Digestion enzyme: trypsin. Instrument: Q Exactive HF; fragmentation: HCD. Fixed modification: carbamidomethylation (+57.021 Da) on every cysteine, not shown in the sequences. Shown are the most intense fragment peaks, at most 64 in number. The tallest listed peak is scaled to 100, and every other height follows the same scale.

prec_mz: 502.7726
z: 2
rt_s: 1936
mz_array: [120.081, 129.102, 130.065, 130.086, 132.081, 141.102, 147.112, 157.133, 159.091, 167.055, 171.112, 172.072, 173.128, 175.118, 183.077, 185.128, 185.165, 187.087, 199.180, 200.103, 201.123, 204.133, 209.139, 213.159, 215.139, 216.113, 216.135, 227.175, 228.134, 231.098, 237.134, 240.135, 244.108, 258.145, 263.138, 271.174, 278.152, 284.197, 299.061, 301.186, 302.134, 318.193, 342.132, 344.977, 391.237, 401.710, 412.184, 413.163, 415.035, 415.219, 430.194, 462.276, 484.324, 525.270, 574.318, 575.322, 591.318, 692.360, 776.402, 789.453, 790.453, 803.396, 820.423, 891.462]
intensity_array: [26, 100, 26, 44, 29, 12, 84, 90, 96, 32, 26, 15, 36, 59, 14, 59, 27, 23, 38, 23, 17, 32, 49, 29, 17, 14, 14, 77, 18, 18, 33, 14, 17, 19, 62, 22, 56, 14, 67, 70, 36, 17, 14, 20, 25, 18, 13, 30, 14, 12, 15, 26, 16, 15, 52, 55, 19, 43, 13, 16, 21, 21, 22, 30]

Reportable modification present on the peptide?
Nope.

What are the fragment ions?
  129.102 y1-H2O
  130.086 y1-NH3
  147.112 y1
  157.133 a2
  185.128 b2
  278.152 y2
  302.134 internal TEA
  391.237 y3
  401.710 y7-H2O++
  415.219 internal TEAL
  430.194 internal AQTE
  462.276 y4
  525.270 b5-H2O
  591.318 y5
  692.360 y6
  803.396 y7-NH3
  820.423 y7
  891.462 y8

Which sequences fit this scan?
1. LAQTEALMK | 99%

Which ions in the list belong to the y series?
y1, y2, y3, y4, y5, y6, y7 and y8.

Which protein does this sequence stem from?
Glucose-6-phosphate isomerase (Gpi, P06745), residues 430 to 438; number of other genes with the same peptide: 1.

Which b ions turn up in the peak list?
b2.